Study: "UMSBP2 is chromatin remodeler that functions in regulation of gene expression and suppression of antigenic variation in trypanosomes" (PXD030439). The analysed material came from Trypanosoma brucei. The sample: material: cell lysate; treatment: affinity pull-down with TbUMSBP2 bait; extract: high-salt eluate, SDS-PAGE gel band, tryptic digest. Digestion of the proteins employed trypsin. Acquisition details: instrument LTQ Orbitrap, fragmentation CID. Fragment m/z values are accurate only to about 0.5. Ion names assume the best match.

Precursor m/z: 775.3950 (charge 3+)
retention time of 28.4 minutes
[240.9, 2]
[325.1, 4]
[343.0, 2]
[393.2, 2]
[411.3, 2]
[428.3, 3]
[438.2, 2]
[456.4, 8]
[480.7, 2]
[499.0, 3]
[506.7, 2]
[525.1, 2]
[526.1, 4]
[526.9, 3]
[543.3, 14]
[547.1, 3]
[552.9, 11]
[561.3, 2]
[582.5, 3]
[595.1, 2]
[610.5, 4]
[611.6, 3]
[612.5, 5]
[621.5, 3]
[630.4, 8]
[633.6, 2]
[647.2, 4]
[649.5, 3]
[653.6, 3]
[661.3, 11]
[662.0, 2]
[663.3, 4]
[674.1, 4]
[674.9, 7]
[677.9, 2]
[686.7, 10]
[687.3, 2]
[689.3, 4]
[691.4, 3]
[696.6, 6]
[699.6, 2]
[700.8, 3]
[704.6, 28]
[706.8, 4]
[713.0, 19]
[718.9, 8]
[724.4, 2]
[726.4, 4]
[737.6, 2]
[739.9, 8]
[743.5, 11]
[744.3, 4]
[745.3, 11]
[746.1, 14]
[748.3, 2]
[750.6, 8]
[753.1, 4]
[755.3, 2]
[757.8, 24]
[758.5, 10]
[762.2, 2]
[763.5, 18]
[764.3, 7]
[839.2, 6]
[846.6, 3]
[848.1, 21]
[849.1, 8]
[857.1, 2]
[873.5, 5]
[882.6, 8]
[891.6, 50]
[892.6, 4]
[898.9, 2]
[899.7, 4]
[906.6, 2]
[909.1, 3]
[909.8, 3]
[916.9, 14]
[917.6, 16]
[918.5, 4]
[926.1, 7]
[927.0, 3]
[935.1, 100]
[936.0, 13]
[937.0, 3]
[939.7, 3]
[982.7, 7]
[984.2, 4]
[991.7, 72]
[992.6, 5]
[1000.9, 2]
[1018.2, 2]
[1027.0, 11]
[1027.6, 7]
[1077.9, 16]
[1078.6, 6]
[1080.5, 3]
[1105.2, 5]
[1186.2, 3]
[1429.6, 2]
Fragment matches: 552.9 (y9^2), 661.3 (y11^2), 704.6 (y12^2), 739.9 (y13^2), 848.1 (y15^2), 891.6 (y16^2), 935.1 (y17^2), 991.7 (y18^2), 1027.0 (y19^2), 1077.9 (y20^2), 456.4 (b5), 543.3 (b6), 630.4 (b7), 745.3 (b8), 846.6 (b9), 917.6 (b10), 882.6 (y16-18^2), 918.5 (b10 13C)
Suggested sequence: AVTALSSDTASTDPEVLAYREK (99%)
Formula: C99H162N26O38
Calculated mass: 2323.1543 Da
Precursor error: +3.8 ppm
Backbone bonds with an ion: 11 of 21
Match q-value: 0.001
Protein match: non-specific serine/threonine protein kinase (Tb09.160.4770, Q38ES8)
Residues: 383-404
Species: Trypanosoma brucei
Observed mass: 2323.163 Da
Order not fixed by the main ion series: A1-V2, T12-D13, P14-K22